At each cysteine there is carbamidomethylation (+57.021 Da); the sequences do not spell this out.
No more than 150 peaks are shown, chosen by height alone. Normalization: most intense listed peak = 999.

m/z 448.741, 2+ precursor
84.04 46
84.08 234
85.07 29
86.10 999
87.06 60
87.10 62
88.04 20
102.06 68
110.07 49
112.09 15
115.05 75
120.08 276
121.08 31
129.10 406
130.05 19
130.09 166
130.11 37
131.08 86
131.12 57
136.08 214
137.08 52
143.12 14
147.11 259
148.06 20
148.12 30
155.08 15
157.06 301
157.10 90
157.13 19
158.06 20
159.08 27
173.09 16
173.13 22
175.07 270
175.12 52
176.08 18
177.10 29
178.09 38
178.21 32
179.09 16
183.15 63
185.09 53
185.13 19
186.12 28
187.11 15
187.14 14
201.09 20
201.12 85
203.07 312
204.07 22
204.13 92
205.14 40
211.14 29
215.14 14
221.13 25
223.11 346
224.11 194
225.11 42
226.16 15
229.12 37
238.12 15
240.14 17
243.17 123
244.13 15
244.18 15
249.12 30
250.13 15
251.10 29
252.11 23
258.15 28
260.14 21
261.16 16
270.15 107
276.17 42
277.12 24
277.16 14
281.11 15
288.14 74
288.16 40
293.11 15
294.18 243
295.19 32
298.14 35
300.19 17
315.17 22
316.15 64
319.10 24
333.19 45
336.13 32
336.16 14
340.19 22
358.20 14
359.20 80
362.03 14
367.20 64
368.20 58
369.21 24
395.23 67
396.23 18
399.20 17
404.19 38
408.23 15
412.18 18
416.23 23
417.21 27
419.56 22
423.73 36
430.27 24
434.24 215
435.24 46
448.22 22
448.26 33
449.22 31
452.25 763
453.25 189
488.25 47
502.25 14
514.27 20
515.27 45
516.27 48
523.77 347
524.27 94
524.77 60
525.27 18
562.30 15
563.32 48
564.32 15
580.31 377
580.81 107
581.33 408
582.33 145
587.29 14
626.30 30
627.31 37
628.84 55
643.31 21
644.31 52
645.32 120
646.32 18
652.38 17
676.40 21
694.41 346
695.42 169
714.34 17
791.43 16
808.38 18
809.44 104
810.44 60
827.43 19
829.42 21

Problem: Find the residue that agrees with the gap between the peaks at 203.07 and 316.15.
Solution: The distance between the peaks is 113.08, which fits the residue mass of leucine or isoleucine (L/I), 113.08.

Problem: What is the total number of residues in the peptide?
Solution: A total of 8 residues.

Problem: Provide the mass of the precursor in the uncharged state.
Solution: The expression (m/z − 1.00728) × 2 evaluates to 895.467 Da.

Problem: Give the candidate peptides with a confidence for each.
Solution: SN(deam)LYTIGK (99%)

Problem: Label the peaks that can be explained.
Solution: 84.08 is K-NH3 immonium; 86.10 is L/I immonium; 87.10 is L/I immonium isotope; 129.10 is y(1)-H2O+; 130.09 is y(1)-NH3+; 130.11 is y(1)-H2O+ isotope; 136.08 is Y immonium; 137.08 is Y immonium isotope; 147.11 is y(1)+; 148.12 is y(1)+ isotope; 175.07 is a(2)+; 176.08 is a(2)+ isotope; 186.12 is y(2)-H2O+; 187.11 is y(2)-NH3+; 201.12 is y(4)-NH3++; 203.07 is b(2)+; 204.07 is b(2)+ isotope; 204.13 is y(2)+; 288.16 is a(3)+; 298.14 is b(3)-H2O+; 300.19 is y(3)-NH3+; 316.15 is b(3)+; 563.32 is y(5)-H2O+; 564.32 is y(5)-H2O+ isotope; 581.33 is y(5)+; 582.33 is y(5)+ isotope; 676.40 is y(6)-H2O+; 694.41 is y(6)+; 695.42 is y(6)+ isotope; 791.43 is y(7)-H2O+; 809.44 is y(7)+; 810.44 is y(7)+ isotope

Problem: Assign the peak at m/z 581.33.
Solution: That peak, m/z 581.33, is y(5)+: the last 5 residues (YTIGK), charge 1+.